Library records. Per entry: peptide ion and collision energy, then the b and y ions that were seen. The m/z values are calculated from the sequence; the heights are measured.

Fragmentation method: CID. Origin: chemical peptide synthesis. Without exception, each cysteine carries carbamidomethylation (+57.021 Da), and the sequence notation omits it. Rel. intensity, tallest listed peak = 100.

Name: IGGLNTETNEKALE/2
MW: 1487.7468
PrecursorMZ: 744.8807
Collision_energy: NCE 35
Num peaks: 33
228.134 5 b3
261.145 15 y2
332.182 4 y3
341.218 6 b4
402.709 1 y7++
455.261 11 b5
460.277 18 y4
467.230 1 y8++
517.754 1 y9++
556.309 14 b6
574.775 3 y10++
579.293 5 b11++
589.319 12 y5
614.812 74 b12++
631.317 6 y11++
659.828 6 y12++
671.354 100 b13++
685.352 13 b7
688.339 8 y13++
703.362 23 y6
786.399 14 b8
804.410 50 y7
900.442 9 b9
933.452 38 y8
1029.485 19 b10
1034.500 42 y9
1148.543 49 y10
1157.580 24 b11
1228.617 55 b12
1261.627 2 y11
1318.649 4 y12
1341.701 8 b13
1375.670 4 y13

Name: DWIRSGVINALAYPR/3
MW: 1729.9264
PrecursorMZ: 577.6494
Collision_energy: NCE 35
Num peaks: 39
175.119 1 y1
218.121 1 y3++
272.172 9 y2
286.153 1 b4++
302.114 4 b2
310.182 5 y5++
345.700 2 y6++
358.180 1 b6++
402.722 7 y7++
407.714 4 b7++
415.198 2 b3
435.235 63 y3
459.264 9 y8++
464.256 13 b8++
506.272 100 y4
521.277 21 b9++
537.309 1 y10++
556.796 61 b10++
571.299 1 b4
613.338 51 b11++
619.356 48 y5
648.857 54 b12++
658.875 3 y12++
690.393 12 y6
715.352 18 b6
715.417 18 y13++
730.388 21 b13++
778.915 1 b14++
804.436 12 y7
808.457 2 y14++
814.421 14 b7
917.520 1 y8
927.505 11 b8
1016.589 1 y9
1041.548 2 b9
1073.610 1 y10
1112.585 8 b10
1225.669 1 b11
1296.706 1 b12

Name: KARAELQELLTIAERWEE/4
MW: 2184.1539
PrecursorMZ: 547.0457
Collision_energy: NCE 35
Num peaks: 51
186.112 1 b5+++
200.139 1 b2
214.142 1 b4++
266.492 1 b7+++
277.103 6 y2
309.507 1 b8+++
310.145 1 y4++
335.206 1 b6++
347.201 1 b9+++
374.667 3 y5++
384.896 3 b10+++
399.235 1 b7++
410.185 40 y6++
418.579 21 b11+++
427.278 1 b4
456.273 19 b12+++
463.182 12 y3
466.727 21 y7++
517.251 17 y8++
520.298 9 b9++
522.966 10 b14+++
556.320 1 b5
573.793 3 y9++
575.000 78 b15+++
576.840 24 b10++
619.283 25 y4
627.364 52 b11++
630.335 1 y10++
637.027 56 b16+++
662.681 3 y16+++
669.404 1 b6
683.906 100 b12++
694.856 1 y11++
719.425 21 b13++
748.326 55 y5
783.946 3 b14++
797.463 1 b7
815.428 2 y13++
819.363 53 y6
861.997 22 b15++
915.468 1 y15++
926.505 1 b8
932.447 5 y7
955.036 9 b16++
993.518 1 y16++
1019.558 1 b17++
1033.495 2 y8
1039.589 1 b9
1146.579 1 y9
1152.674 1 b10
1366.805 1 b12

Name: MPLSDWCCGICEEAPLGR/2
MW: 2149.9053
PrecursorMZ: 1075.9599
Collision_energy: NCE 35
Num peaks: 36
342.185 8 b3
345.224 1 y3
429.217 3 b4
442.277 66 y4
513.314 44 y5
544.244 18 b5
551.271 1 y10++
631.287 1 y11++
642.357 20 y6
711.302 1 y12++
730.323 9 b6
771.400 25 y7
804.342 4 y13++
890.354 13 b7
905.371 7 y15++
931.430 100 y8
961.913 7 y16++
1010.440 52 y17++
1044.514 19 y9
1050.384 12 b8
1101.536 47 y10
1107.406 5 b9
1220.490 37 b10
1261.566 56 y11
1380.520 9 b11
1421.597 69 y12
1509.563 13 b12
1607.676 54 y13
1638.606 25 b13
1709.643 42 b14
1722.703 21 y14
1806.695 1 b15
1809.735 26 y15
1919.779 8 b16
1922.819 7 y16
1976.801 3 b17

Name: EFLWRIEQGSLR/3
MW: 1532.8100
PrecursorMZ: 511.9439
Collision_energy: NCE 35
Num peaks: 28
175.119 1 y1
188.121 1 y3++
216.632 1 y4++
277.118 3 b2
280.661 7 y5++
288.203 2 y2
345.182 6 y6++
375.235 4 y3
390.202 1 b3
401.725 8 y7++
423.237 1 b6++
432.257 27 y4
479.775 100 y8++
487.758 3 b7++
551.788 1 b8++
560.315 37 y5
572.815 62 y9++
576.282 1 b4
580.298 1 b9++
623.814 1 b10++
629.357 18 y10++
680.356 1 b11++
689.358 13 y6
732.383 1 b5
802.442 2 y7
845.467 1 b6
958.543 1 y8
974.509 1 b7

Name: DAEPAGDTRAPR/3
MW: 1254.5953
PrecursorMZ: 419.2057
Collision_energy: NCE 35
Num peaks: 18
175.119 1 y1
187.071 21 b2
250.159 1 y4++
272.172 1 y2
300.682 11 y5++
316.114 27 b3
343.209 1 y3
386.707 3 y7++
413.167 1 b4
457.204 1 b9++
470.752 100 y9++
484.204 1 b5
492.723 1 b10++
535.273 36 y10++
541.225 1 b6
541.249 1 b11++
600.358 1 y5
656.252 2 b7